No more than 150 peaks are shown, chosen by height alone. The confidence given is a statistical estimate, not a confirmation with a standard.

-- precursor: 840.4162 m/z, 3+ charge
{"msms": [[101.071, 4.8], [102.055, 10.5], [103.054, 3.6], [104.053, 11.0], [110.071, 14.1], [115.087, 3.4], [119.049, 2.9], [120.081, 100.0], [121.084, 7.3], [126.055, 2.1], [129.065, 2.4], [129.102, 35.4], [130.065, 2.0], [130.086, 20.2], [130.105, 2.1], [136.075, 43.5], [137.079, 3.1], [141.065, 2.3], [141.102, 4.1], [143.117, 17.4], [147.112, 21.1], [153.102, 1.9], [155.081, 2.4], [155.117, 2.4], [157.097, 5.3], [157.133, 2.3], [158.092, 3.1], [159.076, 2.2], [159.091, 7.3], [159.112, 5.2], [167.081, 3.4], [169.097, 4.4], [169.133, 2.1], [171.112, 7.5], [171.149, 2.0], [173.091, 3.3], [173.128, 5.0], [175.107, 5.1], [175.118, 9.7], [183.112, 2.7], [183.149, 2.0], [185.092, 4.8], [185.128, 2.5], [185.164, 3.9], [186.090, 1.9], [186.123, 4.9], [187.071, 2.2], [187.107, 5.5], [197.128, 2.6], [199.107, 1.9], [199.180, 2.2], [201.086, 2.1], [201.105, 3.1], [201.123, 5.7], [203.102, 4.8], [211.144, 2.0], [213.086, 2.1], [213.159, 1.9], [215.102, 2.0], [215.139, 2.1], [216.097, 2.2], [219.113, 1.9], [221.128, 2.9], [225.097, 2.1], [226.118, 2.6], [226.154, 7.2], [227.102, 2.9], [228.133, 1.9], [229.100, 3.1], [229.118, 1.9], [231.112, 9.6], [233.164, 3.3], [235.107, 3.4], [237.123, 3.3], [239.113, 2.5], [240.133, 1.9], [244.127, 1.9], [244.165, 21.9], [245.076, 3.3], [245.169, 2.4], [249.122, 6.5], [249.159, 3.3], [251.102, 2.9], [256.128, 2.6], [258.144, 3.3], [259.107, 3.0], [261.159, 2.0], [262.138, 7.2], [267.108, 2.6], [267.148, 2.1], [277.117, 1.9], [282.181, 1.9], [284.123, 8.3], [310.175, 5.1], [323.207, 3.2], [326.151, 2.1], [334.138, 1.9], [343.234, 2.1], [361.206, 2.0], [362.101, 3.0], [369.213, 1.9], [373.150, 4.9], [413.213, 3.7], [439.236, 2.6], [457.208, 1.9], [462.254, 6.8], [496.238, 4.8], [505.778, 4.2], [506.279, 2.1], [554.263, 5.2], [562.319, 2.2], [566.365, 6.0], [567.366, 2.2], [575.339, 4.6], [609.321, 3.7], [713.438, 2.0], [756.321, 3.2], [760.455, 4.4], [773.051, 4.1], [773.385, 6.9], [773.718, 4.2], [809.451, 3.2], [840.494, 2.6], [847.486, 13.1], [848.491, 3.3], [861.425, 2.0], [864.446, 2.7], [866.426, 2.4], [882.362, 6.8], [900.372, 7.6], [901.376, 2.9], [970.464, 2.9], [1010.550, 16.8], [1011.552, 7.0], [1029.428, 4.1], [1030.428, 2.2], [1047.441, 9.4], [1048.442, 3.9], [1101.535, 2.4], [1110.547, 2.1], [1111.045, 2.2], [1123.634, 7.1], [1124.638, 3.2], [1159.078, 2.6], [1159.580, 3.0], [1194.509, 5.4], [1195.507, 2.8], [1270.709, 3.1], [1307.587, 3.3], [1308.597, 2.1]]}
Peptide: TTPPMLDSDGSFFLYSK(+57.02)LTVDK
Reliability: 40%
Annotation: 120.081: immonium F; 136.075: immonium Y; 129.102: y1-18; 147.112: y1; 130.086: y1-17; 1010.550: y8; 847.486: y7; 104.053: immonium M; 171.112: int. TP-28; 121.084: immonium F iso1; 262.138: y2; 1123.634: y9; 1011.552: y8 iso1; 773.385: y20^3 iso1; 462.254: y4; 201.123: int. TV; 187.107: int. VD-28; 554.263: int. PPMLD; 175.107: a2; 173.128: int. TV-28; 185.092: b2-18; 203.102: b2; 575.339: y5; 760.455: y6; 505.778: y8^2; 773.718: y20^3 iso2; 773.051: y20^3; 235.107: int. SF; 233.164: int. FL-28; 848.491: y7 iso1; 1124.638: y9 iso1; 201.105: int. PM-28; 137.079: immonium Y iso1; 229.100: int. PM; 1270.709: y10; 1159.580: y20^2 iso1; 251.102: int. YS; 183.112: int. TV-18; 1159.078: y20^2; 439.236: int. PPML; 197.128: int. LT-18; 1101.535: y19-18^2; 562.319: y9^2; 1111.045: y19^2 iso1; 130.105: y1-18 iso1; 215.139: int. LT; 506.279: y8^2 iso1; 1110.547: y19^2; 326.151: int. PPM; 361.206: y3; 215.102: int. VD; 261.159: int. FL; 199.107: int. TP; 229.118: int. LD; 244.127: y2-18; 457.208: int. PMLD

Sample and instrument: The study covers Homo sapiens and Mycobacterium tuberculosis H37Rv. The sample: material: exhaled breath condensate; extract: total protein, trypsin digest. Peptides were produced with trypsin as the protease. Data were collected on Q Exactive HF-X.